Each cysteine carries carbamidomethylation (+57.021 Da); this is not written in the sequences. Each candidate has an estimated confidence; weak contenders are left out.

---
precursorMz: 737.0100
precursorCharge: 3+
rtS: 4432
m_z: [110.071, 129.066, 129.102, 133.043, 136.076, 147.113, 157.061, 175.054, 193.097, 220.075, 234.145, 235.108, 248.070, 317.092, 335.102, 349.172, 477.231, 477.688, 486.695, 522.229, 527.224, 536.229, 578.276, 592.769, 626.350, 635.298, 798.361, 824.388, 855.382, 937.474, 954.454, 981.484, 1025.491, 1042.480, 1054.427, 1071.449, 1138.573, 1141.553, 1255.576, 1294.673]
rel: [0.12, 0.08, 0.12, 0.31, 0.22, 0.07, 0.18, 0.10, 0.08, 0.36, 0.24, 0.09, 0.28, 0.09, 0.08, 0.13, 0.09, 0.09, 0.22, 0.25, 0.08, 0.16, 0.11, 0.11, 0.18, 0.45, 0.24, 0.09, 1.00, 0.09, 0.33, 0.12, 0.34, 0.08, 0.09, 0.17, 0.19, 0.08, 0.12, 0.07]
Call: none found
Neutral mass: 2208.008 Da

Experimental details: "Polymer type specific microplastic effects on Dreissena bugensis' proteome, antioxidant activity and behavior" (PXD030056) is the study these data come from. The sample derives from Dreissena rostriformis bugensis. Sample conditions: material: digestive gland. The proteins underwent trypsin digestion. The instrument used was Q Exactive HF-X.